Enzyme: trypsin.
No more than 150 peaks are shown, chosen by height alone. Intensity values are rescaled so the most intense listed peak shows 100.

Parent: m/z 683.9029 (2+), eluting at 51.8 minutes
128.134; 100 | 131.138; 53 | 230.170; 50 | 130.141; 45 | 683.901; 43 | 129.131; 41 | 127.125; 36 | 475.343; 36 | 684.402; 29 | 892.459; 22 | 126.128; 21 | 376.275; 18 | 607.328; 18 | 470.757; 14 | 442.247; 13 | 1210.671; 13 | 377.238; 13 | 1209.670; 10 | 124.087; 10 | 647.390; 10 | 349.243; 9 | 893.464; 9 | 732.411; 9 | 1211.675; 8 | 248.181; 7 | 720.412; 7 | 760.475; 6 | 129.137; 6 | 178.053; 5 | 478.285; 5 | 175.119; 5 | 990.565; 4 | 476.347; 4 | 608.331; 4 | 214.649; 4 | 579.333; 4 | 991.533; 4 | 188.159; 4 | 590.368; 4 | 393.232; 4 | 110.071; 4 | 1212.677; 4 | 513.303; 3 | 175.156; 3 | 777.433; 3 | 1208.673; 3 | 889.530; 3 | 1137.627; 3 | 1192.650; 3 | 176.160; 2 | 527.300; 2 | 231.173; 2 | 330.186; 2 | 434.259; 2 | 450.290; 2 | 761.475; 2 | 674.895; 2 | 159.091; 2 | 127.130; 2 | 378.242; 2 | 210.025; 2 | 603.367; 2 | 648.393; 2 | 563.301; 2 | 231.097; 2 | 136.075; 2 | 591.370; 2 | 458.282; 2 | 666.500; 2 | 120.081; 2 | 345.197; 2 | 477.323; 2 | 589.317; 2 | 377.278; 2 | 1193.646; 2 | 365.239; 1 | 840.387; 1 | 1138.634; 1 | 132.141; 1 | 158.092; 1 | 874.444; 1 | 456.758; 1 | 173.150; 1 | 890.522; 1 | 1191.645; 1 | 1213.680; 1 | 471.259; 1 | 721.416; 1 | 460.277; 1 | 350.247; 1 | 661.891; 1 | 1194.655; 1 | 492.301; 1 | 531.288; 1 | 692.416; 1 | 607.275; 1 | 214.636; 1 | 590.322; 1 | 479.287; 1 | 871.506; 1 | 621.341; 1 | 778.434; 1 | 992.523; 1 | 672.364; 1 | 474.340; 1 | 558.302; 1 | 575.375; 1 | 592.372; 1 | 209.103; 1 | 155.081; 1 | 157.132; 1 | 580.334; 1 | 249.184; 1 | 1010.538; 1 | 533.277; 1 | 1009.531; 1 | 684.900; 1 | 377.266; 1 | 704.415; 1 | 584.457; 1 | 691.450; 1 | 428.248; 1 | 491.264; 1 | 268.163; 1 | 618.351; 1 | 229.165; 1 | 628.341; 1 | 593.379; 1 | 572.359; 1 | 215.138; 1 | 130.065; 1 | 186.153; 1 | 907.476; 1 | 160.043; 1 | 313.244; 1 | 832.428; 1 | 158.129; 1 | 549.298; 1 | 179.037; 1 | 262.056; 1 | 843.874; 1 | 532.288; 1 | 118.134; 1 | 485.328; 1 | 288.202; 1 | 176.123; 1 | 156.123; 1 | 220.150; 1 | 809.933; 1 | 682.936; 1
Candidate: [TMT6plex]-FTELGDVK[TMT6plex], 99%
Mods: a TMT 6/10/11-plex tag on the N-terminus and a TMT 6/10/11-plex tag on K8 | Precursor error: +0.2 ppm | Intensity explained: 75% | Bonds covered: 7 of 7 | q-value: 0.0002 | Order not shown by the fragments: none
Ion assignments: 128.134: reporter ion, 131.138: reporter ion, 230.170: intact tag, 130.141: reporter ion, 683.901: prec²⁺, 129.131: reporter ion, 127.125: reporter ion, 475.343: y2, 684.402: prec²⁺+i, 892.459: b6, 126.128: reporter ion, 376.275: y1, 607.328: b3, 377.238: b1, 647.390: y4, 349.243: a1, 893.464: b6+i, 720.412: b4, 760.475: y5, 129.137: reporter ion, 478.285: b2, 990.565: y7, 476.347: y2+i, 608.331: b3+i, 579.333: a3, 991.533: b7, 590.368: y3, 777.433: b5, 231.173: intact tag+i, 450.290: a2, 761.475: y5+i, 674.895: prec-H2O²⁺, 127.130: reporter ion, 378.242: b1+i, 648.393: y4+i, 231.097: int(TE), 591.370: y3+i, 120.081: Imm-F, 589.317: b3-H2O, 377.278: y1+i, 132.141: reporter ion+i, 874.444: b6-H2O, 721.416: b4+i, 460.277: b2-H2O, 350.247: a1+i, 692.416: a4, 590.322: b3-H2O+i, 479.287: b2+i, 871.506: y6-H2O, 778.434: b5+i, 592.372: y3+2i, 580.334: a3+i, 684.900: prec²⁺+2i, 572.359: y3-H2O